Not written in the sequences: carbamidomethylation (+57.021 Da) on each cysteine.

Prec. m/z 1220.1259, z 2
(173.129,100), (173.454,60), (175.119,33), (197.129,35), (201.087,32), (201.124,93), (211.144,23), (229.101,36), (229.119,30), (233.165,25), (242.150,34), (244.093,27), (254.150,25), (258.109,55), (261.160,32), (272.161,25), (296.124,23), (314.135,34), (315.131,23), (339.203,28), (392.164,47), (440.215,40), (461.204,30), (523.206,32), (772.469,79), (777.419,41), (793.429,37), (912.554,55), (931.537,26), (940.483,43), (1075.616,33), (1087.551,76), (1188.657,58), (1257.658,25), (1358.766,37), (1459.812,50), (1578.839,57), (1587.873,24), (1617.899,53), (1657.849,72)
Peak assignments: {"772.469": "y7+", "1188.657": "y11+", "1459.812": "y14+", "1358.766": "y13+", "175.119": "y1+", "1587.873": "y15+"}
Best match: DYPSEFIQTGISTIDGLNTLVR (confidence 90%)
Modified residues: none
Formula: C108H171N27O37
Calculated mass: 2438.2329 Da
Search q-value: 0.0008
From protein: V-type ATP synthase beta chain (atpB, Q8RI79)
Residues: 122-143
Taxon: Fusobacterium nucleatum
Measured neutral mass: 2438.237 Da
Order taken from the database: D1-I7, G10-I11, S12-D15, G16-V21

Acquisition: This sample is of Fusobacterium nucleatum subsp. nucleatum ATCC 23726 origin. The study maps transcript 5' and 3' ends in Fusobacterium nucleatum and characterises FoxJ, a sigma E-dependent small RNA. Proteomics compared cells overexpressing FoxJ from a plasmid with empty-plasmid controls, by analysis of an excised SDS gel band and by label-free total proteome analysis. Experimental condition: strain: ATCC 23726; material: cells; genome: NZ_CP028109.1. Enzyme: trypsin. Which instrument and fragmentation? Orbitrap Fusion and HCD.